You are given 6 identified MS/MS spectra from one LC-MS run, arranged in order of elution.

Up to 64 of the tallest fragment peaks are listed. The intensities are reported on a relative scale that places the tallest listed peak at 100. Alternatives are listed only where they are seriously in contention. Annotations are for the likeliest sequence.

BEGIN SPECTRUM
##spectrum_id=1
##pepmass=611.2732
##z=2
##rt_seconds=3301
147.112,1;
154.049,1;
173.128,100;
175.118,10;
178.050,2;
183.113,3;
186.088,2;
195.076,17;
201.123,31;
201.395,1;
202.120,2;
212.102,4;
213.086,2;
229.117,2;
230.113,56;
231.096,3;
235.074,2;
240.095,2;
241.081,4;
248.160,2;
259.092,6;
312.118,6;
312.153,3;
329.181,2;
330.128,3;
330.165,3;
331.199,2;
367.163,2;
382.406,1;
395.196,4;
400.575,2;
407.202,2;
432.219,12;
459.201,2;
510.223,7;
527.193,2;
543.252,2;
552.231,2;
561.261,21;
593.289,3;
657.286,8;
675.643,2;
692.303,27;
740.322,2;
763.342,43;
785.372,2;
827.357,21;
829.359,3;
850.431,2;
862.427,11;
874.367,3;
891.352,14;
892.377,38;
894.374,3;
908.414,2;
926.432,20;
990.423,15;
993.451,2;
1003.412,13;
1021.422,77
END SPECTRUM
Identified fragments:
mz,ion
173.13,a2+
175.12,y1+
183.11,b2-H2O+
201.12,b2+
229.12,int VE
231.10,int EE-CO
241.08,int EE-H2O
259.09,int EE
312.12,int EEA-H2O
312.15,b3-H2O+
330.13,int EEA
330.17,b3+
432.22,y3+
543.25,y4-H2O+
552.23,y9-NH3++
561.26,y4+
692.30,y5+
763.34,y6+
874.37,y7-H2O+
892.38,y7+
1003.41,y8-H2O+
1021.42,y8+
Best match: TVEEAMEQER (prob. 99%)
Mass error: -2.0 ppm

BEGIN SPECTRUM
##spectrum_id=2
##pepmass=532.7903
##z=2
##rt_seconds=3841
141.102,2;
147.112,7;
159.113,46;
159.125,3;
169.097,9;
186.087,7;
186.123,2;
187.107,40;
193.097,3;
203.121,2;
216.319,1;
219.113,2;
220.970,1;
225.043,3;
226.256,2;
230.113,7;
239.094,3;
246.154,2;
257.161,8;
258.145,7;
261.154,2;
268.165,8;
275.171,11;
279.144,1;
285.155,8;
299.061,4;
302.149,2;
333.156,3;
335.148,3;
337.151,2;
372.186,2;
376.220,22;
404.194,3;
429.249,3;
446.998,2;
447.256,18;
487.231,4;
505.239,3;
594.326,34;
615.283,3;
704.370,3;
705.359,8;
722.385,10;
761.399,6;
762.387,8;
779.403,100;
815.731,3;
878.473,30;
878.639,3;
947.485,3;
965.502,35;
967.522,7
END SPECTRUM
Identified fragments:
mz,ion
147.11,y1+
159.11,a2+
169.10,b2-H2O+
186.09,int GQ
187.11,b2+
219.11,int FA
230.11,int TQ
257.16,y2-H2O+
258.15,y2-NH3+
268.17,b3-H2O+
275.17,y2+
285.16,int VGQ
333.16,int GQF
372.19,int SVGQ
376.22,y3+
404.19,int GQFA
429.25,y4-H2O+
447.26,y4+
594.33,y5+
704.37,y6-H2O+
705.36,y6-NH3+
722.39,y6+
761.40,y7-H2O+
762.39,y7-NH3+
779.40,y7+
878.47,y8+
947.49,y9-H2O+
965.50,y9+
Best match: VSVGQFATQK (prob. 99%)
Mass error: -0.2 ppm

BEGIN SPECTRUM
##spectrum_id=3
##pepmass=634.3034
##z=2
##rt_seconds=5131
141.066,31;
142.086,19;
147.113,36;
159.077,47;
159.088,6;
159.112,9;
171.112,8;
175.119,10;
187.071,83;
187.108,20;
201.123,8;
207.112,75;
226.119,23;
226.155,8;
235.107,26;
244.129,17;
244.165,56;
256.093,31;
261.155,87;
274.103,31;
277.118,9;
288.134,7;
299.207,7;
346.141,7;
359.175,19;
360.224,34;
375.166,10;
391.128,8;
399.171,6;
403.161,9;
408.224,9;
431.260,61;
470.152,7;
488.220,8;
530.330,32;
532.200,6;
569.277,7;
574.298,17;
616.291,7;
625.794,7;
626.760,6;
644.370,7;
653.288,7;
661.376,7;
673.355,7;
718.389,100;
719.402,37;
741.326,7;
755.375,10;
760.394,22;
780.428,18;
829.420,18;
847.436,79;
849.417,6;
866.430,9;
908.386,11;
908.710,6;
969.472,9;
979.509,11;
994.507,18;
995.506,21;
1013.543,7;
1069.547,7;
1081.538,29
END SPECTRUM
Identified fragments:
mz,ion
147.11,y1+
159.08,a2+
171.11,int VA
187.07,b2+
207.11,int SF-CO
235.11,int SF
244.13,y2-NH3+
256.09,b3-H2O+
261.16,y2+
274.10,b3+
277.12,int FE
359.18,int GMVA
360.22,y3+
403.16,b4-H2O+
431.26,y4+
530.33,y5+
532.20,b5-H2O+
625.79,precursor-NH3++
661.38,y6+
718.39,y7+
829.42,y8-H2O+
847.44,y8+
908.39,b9+
994.51,y9+
995.51,y9+ M+1
1081.54,y10+
Best match: GESFEGMVAVNK (prob. 99%)
Mass error: +0.6 ppm

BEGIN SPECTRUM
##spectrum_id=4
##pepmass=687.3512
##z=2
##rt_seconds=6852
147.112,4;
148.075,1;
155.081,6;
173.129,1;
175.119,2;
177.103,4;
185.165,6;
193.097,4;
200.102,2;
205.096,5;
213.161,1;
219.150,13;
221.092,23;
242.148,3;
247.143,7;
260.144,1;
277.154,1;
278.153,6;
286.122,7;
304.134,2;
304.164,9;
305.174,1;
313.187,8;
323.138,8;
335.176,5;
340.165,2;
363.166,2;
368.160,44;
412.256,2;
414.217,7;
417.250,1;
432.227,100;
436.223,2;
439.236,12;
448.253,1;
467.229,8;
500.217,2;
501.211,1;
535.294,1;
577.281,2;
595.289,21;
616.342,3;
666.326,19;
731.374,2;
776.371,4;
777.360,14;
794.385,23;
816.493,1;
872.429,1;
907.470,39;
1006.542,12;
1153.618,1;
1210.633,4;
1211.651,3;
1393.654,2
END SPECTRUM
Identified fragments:
mz,ion
147.11,y1+
155.08,int PG
177.10,int GF-CO
185.17,int VI-CO
193.10,a2+
200.10,int QA
205.10,int GF
213.16,int VI
219.15,int FV-CO
221.09,b2+
242.15,int IQ
247.14,int FV
260.14,y2-H2O+
278.15,y2+
286.12,int PGM
304.16,int GFV
313.19,int IQA
335.18,y3+
340.17,a3+
363.17,int QAY
368.16,b3+
412.26,int VIQA
414.22,y4-H2O+
417.25,int GFVI
432.23,y4+
439.24,a4+
467.23,b4+
595.29,y5+
666.33,y6+
777.36,y7-NH3+
794.39,y7+
907.47,y8+
1006.54,y9+
1153.62,y10+
1210.63,y11+
Best match: YGFVIQAYPGMK (prob. 99%)
Mass error: +2.1 ppm

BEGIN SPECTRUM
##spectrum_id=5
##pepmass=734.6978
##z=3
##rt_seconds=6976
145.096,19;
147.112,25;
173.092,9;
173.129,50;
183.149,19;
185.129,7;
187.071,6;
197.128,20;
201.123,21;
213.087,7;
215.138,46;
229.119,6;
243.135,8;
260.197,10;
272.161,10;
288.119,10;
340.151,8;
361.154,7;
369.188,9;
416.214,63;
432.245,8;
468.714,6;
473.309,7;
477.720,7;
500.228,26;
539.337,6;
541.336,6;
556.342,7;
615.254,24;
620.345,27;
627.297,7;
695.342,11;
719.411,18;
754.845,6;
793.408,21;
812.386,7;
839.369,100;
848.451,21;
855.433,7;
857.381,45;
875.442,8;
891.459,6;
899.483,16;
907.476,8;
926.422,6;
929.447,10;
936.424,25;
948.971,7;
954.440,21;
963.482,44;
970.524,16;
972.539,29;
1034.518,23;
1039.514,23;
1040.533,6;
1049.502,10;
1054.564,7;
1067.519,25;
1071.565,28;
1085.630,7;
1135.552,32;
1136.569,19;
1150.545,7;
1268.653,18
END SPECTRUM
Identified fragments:
mz,ion
145.10,int TA-CO
147.11,y1+
173.09,int TA
187.07,int AD
201.12,int ID-CO
213.09,int PD
215.14,a2+
229.12,int ID
243.14,b2+
260.20,y2+
288.12,int TAD
340.15,b3-H2O+
361.15,int VM(ox)N
369.19,int RPD
416.21,y7-NH3++
468.71,b8-H2O++
473.31,y4+
477.72,b8++
500.23,int DMRP
556.34,y5-CH4SO+
620.35,y5+
627.30,b5-H2O+
719.41,y6+
839.37,b7-H2O+
848.45,y7+
857.38,b7+
899.48,y8-CH4SO+
936.42,b8-H2O+
954.44,b8+
963.48,y8+
970.52,y9-CH4SO+
1034.52,y9+
1049.50,b9-H2O+
1067.52,b9+
1071.57,y10-CH4SO+
1150.55,b10-H2O+
Best match: EIDMRPDPITADEVM(ox)NVIK (prob. 99%)
Mass error: +0.3 ppm

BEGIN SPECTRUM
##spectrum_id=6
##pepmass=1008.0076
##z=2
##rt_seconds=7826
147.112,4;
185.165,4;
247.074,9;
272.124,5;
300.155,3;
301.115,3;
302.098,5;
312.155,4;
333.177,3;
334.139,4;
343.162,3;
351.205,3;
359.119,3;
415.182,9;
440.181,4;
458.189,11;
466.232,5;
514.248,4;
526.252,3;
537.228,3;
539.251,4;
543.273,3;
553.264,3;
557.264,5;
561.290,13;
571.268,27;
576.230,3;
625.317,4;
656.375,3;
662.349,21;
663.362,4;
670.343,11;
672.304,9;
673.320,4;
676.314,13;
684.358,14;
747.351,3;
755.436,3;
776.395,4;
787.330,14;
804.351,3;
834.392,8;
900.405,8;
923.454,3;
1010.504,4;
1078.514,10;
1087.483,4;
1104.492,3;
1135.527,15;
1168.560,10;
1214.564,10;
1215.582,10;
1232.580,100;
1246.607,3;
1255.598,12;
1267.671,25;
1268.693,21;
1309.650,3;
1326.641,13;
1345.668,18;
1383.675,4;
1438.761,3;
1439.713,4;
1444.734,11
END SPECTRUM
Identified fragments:
mz,ion
147.11,y1+
272.12,b3+
300.16,int ADI
302.10,int DAD
333.18,y3+
343.16,b4+
415.18,int DADI
440.18,b5-H2O+
458.19,b5+
543.27,y5-H2O+
553.26,b6-H2O+
561.29,y5+
571.27,b6+
670.34,b7+
676.31,y6+
747.35,y7+
834.39,y8+
1078.51,y10+
1135.53,y11+
1214.56,y12-H2O+
1232.58,y12+
1345.67,y13+
1444.73,y14+
Best match: GVDADIVLPGPFSADDIGEK (prob. 90%)
Mass error: +5.5 ppm

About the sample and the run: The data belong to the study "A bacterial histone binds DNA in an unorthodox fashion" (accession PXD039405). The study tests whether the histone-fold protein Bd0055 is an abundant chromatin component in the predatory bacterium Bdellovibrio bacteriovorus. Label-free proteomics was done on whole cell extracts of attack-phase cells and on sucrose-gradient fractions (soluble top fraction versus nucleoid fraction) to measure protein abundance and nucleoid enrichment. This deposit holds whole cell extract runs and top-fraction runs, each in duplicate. Digestion enzyme: trypsin. Fragmentation | HCD.